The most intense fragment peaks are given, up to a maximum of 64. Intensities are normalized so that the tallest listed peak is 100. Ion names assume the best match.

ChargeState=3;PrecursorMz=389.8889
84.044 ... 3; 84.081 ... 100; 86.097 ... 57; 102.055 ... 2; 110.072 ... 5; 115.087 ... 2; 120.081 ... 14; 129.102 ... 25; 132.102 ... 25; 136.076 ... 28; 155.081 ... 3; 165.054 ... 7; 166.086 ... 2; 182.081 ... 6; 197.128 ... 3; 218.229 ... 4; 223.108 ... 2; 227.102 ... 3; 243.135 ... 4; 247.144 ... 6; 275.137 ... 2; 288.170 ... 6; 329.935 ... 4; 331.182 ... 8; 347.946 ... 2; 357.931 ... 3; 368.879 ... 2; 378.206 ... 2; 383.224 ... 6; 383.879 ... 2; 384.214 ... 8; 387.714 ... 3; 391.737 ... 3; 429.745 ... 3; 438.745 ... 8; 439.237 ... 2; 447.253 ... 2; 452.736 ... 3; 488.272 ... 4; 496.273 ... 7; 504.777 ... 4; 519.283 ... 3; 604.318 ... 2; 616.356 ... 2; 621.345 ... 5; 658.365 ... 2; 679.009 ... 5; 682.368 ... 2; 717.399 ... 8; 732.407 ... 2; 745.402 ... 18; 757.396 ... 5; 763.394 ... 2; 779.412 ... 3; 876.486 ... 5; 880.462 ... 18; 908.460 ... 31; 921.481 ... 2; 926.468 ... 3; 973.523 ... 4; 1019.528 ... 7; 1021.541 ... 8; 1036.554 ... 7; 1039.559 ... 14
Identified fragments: Imm-K-NH3 = 84.081, Imm-L/I = 86.097, Imm-Y = 136.076, y1 = 132.102, y8 = 1039.559, Imm-F = 120.081, y7 2+ = 438.745, p-NH3 3+ = 384.214, y5 2+ = 331.182, y8-H2O = 1021.541, b8-NH3 = 1019.528, b8 = 1036.554, y7 = 876.486, y2-H2O = 243.135, Imm-E-H2O = 84.044, y7-H2O 2+ = 429.745, Imm-E = 102.055, p-H2O 3+ = 383.879, b2-NH3 = 275.137
Call: KYSKRFPEL
Certainty: 99%
Mods: none
Calculated mass: 1166.6448 Da
Precursor mass error: +0.1 ppm
Matched intensity: 57%
Bonds covered: 4 of 8
Precursor neutral mass: 1166.645 Da
Stretches of unproven order: S3-K4, R5-E8

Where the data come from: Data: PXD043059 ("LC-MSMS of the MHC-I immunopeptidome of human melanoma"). Biological source: Homo sapiens. Sample details: extract: MHC class I immunoprecipitated peptides. Measurement was carried out with no protease digestion. Instrument | orbitrap.